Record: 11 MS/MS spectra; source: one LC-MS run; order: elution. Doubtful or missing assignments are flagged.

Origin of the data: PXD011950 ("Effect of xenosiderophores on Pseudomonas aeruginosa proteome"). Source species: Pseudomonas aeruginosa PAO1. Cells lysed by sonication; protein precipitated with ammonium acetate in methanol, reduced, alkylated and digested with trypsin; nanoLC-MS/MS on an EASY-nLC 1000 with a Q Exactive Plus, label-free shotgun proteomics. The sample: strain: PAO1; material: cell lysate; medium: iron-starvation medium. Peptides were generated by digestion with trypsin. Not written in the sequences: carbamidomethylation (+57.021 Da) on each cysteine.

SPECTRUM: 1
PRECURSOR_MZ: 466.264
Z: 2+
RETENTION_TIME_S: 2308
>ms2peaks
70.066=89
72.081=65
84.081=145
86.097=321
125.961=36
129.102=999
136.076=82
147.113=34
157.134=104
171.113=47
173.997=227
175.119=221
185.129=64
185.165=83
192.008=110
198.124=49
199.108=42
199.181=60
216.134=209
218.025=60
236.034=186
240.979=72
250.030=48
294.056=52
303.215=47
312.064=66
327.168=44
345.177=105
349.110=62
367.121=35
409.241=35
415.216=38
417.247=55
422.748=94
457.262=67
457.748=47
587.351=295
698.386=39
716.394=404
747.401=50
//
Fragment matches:
- y1, 175.119
- y3, 417.247
- y5, 587.351
- y6, 716.394
- y7^2, 422.748
- b2, 216.134
- b3, 345.177
- y6-H2O, 698.386
- b2-H2O, 198.124
- b2-NH3, 199.108
- b3-H2O, 327.168
- parent-H2O^2, 457.262
- parent-NH3^2, 457.748
- int GL, 171.113
- K-NH3 immonium, 84.081
- L/I immonium, 86.097
Candidate: SKEGLIER
P(correct): 0.99
Share of listed intensity explained: 45%; Bond coverage: 5 of 7; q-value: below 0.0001; Protein match: Chaperone protein HtpG (htpG, Q9I3C5); Precursor neutral mass: 930.513 Da

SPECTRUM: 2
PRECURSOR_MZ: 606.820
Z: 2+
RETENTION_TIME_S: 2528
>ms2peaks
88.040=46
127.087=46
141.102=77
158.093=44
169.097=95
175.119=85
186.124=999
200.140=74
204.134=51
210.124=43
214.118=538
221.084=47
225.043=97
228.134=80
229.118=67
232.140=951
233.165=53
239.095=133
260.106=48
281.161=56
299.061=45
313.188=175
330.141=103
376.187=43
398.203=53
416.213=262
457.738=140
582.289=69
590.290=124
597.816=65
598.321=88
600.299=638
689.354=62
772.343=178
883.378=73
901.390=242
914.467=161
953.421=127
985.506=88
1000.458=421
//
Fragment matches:
- y1, 175.119
- y6, 689.354
- y8, 914.467
- y8^2, 457.738
- y9, 985.506
- b2, 228.134
- y1-NH3, 158.093
- b2-H2O, 210.124
- b3-H2O, 281.161
- a2, 200.140
- parent-H2O^2, 597.816
- parent-H2O^2 isotope, 598.321
Candidate: QVAPQGSEQIR
P(correct): 0.90
Share of listed intensity explained: 15%; Bond coverage: 4 of 10; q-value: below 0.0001; Protein match: POTRA domain-containing protein (PA4624, Q9HVG7); Precursor neutral mass: 1211.625 Da
Probable co-eluting peptide: NVVEGDPSPDGK (2+, m/z 607.29): y2 204.134, b2 214.118, b3 313.188, y4 416.213, y6 600.299, y8 772.343, y9 901.390, y10 1000.458

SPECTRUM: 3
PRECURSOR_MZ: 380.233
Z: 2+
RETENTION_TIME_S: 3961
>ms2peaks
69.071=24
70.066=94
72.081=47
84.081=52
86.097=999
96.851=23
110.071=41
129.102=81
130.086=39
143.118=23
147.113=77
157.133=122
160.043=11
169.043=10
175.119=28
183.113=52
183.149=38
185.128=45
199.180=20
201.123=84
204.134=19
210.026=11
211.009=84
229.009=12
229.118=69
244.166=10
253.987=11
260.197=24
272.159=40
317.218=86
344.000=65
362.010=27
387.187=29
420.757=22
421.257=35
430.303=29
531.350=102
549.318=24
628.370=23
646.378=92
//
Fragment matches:
- y1, 147.113
- y2, 260.197
- y3, 317.218
- y4, 430.303
- y5, 531.350
- y6, 646.378
- b2, 229.118
- y1-H2O, 129.102
- y1-NH3, 130.086
- y6-H2O, 628.370
- a2, 201.123
- int TLG, 272.159
- int DTLG, 387.187
- K-NH3 immonium, 84.081
- L/I immonium, 86.097
Candidate: LDTLGLK
P(correct): 0.99
Share of listed intensity explained: 67%; Bond coverage: 6 of 6; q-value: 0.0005; Protein match: Large ribosomal subunit protein uL4 (rplD, Q9HWD6); Precursor neutral mass: 758.451 Da

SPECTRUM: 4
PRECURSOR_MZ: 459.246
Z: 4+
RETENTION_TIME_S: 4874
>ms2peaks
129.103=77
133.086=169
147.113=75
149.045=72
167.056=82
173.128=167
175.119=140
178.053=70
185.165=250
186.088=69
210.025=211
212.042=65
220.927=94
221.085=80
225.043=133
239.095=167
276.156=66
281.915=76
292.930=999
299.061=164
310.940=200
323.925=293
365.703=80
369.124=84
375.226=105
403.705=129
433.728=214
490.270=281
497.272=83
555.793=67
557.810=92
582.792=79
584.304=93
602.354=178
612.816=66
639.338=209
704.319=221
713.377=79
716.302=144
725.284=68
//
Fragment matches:
- y1, 147.113
- y2, 276.156
- y3, 375.226
- y6, 602.354
- y7^2, 365.703
- b7^2, 403.705
- y1-H2O, 129.103
- y7-NH3, 713.377
Candidate: HTKPNPMLGQQGGIVEK
P(correct): 0.90
Share of listed intensity explained: 13%; Bond coverage: 6 of 16; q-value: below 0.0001; Protein match: Large ribosomal subunit protein uL24 (rplX, Q9HWE6); Precursor neutral mass: 1832.955 Da

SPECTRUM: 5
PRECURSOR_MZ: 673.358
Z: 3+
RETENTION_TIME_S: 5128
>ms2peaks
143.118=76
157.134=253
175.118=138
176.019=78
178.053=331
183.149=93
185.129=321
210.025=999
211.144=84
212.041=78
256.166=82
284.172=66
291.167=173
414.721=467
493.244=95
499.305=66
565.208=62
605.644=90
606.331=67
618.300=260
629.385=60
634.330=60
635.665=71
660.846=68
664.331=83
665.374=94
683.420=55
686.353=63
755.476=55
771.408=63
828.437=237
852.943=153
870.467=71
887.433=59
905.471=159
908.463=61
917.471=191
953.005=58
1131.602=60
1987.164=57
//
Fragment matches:
- y3, 291.167
- y5, 493.244
- y6, 606.331
- y9, 905.471
- y13^2, 660.846
- y18^2, 917.471
- y19^3, 635.665
- b2, 185.129
- b3, 256.166
- y18-H2O^2, 908.463
- a2, 157.134
Candidate: LAAAQKDTGEKDALIAMSGK
P(correct): 0.90
Share of listed intensity explained: 27%; Bond coverage: 8 of 19; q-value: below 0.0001; Protein match: Acetyl-coenzyme A carboxylase carboxyl transferase subunit beta (accD, Q9HZA7); Precursor neutral mass: 2017.052 Da

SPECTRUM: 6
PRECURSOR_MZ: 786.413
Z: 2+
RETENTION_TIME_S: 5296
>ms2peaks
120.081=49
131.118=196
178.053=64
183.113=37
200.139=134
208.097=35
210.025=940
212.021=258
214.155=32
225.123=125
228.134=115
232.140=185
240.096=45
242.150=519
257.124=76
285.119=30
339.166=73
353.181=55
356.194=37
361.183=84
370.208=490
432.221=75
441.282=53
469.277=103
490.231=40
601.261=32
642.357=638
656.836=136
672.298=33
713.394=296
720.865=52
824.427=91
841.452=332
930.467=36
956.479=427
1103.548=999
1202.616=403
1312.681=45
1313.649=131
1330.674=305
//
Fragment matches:
- y2, 232.140
- y3, 361.183
- y4, 432.221
- y6, 642.357
- y7, 713.394
- y8, 841.452
- y9, 956.479
- y10, 1103.548
- y11, 1202.616
- y12, 1330.674
- b2, 242.150
- b3, 370.208
- b4, 469.277
- b8, 930.467
- y8-NH3, 824.427
- y12-NH3, 1313.649
- y12-H2O^2, 656.836
- y13-H2O^2, 720.865
- b2-NH3, 225.123
- b3-NH3, 353.181
- a2, 214.155
- a4, 441.282
- int QV-CO, 200.139
- int QV, 228.134
- int QQ, 257.124
- int QQV, 356.194
- int QVFD, 490.231
- F immonium, 120.081
Candidate: LQQVFDQAPLAEGR
P(correct): 0.99
Share of listed intensity explained: 77%; Bond coverage: 10 of 13; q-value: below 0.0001; Protein match: Probable ATP-binding component of ABC transporter (PA4223, Q9HWG6); Precursor neutral mass: 1570.811 Da

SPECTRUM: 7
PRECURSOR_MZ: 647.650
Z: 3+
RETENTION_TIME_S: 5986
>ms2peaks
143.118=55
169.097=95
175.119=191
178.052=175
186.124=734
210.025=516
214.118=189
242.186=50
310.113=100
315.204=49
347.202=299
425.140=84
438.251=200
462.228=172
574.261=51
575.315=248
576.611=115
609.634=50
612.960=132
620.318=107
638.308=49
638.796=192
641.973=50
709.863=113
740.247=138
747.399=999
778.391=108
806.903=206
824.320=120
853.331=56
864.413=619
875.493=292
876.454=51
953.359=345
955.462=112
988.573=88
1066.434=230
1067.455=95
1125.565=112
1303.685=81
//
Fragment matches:
- y1, 175.119
- y3, 347.202
- y4, 462.228
- y5, 575.315
- y7, 747.399
- y8, 875.493
- y8^2, 438.251
- y9, 988.573
- y12, 1303.685
- y13^2, 709.863
- y14^2, 778.391
- y15^2, 806.903
- y16^2, 864.413
- y16^3, 576.611
- y17^3, 609.634
- b2, 214.118
- b8, 824.320
- b9, 953.359
- b10, 1066.434
- a2, 186.124
- parent-NH3^3, 641.973
- int IK, 242.186
- int DGH, 310.113
- int DGHD, 425.140
Candidate: NVDGHDADEIKTAIDTAR
P(correct): 0.99
Share of listed intensity explained: 74%; Bond coverage: 14 of 17; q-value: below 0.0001; Protein match: Transketolase (tktA, Q9I5Y8); Precursor neutral mass: 1939.928 Da

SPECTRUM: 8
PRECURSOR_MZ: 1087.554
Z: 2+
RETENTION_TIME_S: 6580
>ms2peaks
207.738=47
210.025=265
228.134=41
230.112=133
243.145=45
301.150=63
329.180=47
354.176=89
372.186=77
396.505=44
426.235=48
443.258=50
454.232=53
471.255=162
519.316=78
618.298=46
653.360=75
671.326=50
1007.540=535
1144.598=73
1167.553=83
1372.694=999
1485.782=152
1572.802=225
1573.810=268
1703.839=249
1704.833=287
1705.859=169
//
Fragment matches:
- y5, 519.316
- y9, 1007.540
- y10, 1144.598
- y12, 1372.694
- y13, 1485.782
- y14, 1572.802
- y15, 1703.839
- b4, 372.186
- b5, 471.255
- b11, 1167.553
- b4-H2O, 354.176
- b5-NH3, 454.232
- b7-H2O, 671.326
- a5, 443.258
- int QV, 228.134
- int TQ, 230.112
- int ATQ, 301.150
- int TQV, 329.180
- y14 isotope, 1573.810
- y15 isotope, 1704.833
Candidate: AATQVMSLPMHPYLDTASIK
P(correct): 0.90
Share of listed intensity explained: 83%; Bond coverage: 8 of 19; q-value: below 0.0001; Protein match: UDP-2-acetamido-2-deoxy-3-oxo-D-glucuronate aminotransferase (wbpE, Q9HZ76); Precursor neutral mass: 2173.093 Da

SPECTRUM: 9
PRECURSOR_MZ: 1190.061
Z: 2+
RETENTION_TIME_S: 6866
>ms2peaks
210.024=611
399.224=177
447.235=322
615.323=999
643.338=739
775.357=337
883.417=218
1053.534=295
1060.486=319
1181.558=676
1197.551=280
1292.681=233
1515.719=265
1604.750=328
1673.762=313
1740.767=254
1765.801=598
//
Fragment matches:
- y3, 447.235
- y5, 615.323
- y6, 775.357
- y9, 1060.486
- y10, 1197.551
- b4, 399.224
- b9, 1053.534
- b14, 1604.750
- parent-NH3^2, 1181.558
Candidate: LVDALQFHEEHGEVCPANWK
P(correct): 0.90
Share of listed intensity explained: 54%; Bond coverage: 7 of 19; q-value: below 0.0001; Protein match: Thioredoxin peroxidase (PA3529, Q9HY81); Precursor neutral mass: 2378.107 Da

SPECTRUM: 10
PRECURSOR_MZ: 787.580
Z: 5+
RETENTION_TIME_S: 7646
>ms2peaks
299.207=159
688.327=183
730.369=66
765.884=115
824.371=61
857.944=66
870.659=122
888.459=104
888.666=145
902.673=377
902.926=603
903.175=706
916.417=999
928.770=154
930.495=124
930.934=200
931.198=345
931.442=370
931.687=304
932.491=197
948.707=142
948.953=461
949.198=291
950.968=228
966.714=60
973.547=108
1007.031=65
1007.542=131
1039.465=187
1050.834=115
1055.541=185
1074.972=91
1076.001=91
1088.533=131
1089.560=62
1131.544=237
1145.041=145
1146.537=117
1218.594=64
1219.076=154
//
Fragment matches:
- y6, 688.327
- y8, 916.417
- y10, 1131.544
- y13^2, 730.369
- y14^2, 765.884
- y16^2, 857.944
- y18^2, 950.968
- y21^2, 1145.041
- y22^2, 1218.594
- y26^3, 928.770
Candidate: AAALGACGIHEVPGGHFDCLGEALAQSLSKPMPEEASR
P(correct): 0.90
Share of listed intensity explained: 27%; Bond coverage: 10 of 37; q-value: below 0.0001; Protein match: Pyochelin synthetase PchF (pchF, Q9HWG4); Precursor neutral mass: 3932.864 Da

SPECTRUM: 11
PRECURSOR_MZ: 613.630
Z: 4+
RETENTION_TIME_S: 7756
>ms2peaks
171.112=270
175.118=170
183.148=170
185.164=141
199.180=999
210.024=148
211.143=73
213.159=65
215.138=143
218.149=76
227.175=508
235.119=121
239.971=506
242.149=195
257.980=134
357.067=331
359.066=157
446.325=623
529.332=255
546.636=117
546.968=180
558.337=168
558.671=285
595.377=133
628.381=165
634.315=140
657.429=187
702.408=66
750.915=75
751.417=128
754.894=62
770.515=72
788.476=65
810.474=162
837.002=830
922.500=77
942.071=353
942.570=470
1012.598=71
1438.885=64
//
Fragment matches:
- y2, 218.149
- y5, 529.332
- y6, 657.429
- y7, 770.515
- y13, 1438.885
- y14^2, 788.476
- y15^2, 837.002
- y15^3, 558.337
- y17^2, 942.071
- y17^3, 628.381
- b2, 227.175
- a2, 199.180
- int VA, 171.112
- int PI-CO, 183.148
- int IV-CO, 185.164
- int PI, 211.143
- int IV, 213.159
- int TL, 215.138
- int PH, 235.119
- int VAA, 242.149
- y15^3 isotope, 558.671
- y17^2 isotope, 942.570
Candidate: LIVAATPIPHAEILELIKPTLAK
P(correct): 0.45
Also possible: LLVAATPIPHAEILELIKPTLAK - 0.45
The I/L forms fit the peaks equally well.
Precursor neutral mass: 2450.491 Da